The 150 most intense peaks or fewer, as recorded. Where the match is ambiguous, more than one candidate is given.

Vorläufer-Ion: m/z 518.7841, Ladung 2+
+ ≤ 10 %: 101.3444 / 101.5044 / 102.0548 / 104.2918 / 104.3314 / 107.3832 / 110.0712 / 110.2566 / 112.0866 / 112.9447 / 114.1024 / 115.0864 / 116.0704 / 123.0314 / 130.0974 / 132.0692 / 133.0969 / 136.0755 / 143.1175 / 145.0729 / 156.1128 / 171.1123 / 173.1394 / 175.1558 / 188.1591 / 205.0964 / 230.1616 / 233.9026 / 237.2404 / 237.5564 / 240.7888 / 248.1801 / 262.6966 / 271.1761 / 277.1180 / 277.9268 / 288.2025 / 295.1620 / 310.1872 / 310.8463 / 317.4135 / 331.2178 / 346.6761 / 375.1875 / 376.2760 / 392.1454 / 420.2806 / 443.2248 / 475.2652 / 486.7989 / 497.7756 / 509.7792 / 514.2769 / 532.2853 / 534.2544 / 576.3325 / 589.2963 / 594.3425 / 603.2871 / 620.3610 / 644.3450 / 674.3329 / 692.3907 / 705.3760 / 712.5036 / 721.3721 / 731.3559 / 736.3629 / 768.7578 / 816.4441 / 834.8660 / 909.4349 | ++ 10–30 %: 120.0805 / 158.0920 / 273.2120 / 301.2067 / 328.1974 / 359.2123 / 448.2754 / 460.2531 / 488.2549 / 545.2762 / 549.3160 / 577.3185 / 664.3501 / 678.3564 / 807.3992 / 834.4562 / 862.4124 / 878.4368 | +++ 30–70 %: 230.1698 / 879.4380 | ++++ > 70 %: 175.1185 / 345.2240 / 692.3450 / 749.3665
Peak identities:
- 102.05: Imm-E
- 112.09: Imm-R-NH3
- 120.08: Imm-F
- 143.12: int GL-CO
- 158.09: y1-NH3
- 171.11: int GL
- 175.12: y1
- 230.17: cleaved tag
- 271.18: y2-NH3
- 273.21: a1
- 277.12: int FE
- 288.20: y2
- 301.21: b1
- 328.20: y3-NH3
- 345.22: y3
- 392.15: int FED
- 420.28: a2
- 443.22: y4-NH3
- 448.28: b2
- 460.25: y4
- 509.78: p-H2O²⁺
- 577.32: b3
- 589.30: y5
- 664.35: a4
- 674.33: b4-H2O
- 692.35: b4
- 721.37: a5
- 731.36: b5-H2O
- 736.36: y6
- 749.37: b5
Assignment: (+229.16)-AFEDGLR - strong
Modifications: a TMT 6/10/11-plex tag on the N-terminus | Precursor mass error: -1.5 ppm | Bonds covered: 6 of 6 | Source protein: Double-stranded RNA-specific adenosine deaminase (Adar, Q99MU3) | Taxon: Mus musculus | Observed mass: 1035.554 Da | Order taken from the database: none

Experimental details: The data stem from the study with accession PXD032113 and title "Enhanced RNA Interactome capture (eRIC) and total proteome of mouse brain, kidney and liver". The sample material stems from Mus musculus. Ex vivo enhanced RNA interactome capture (eRIC) was used to define the RNA-bound proteomes of mouse brain, kidney and liver, comparing UV-crosslinked organ cryosections with non-crosslinked controls and with the total proteome input. Cleaved with trypsin. The instrument was Orbitrap Fusion Lumos.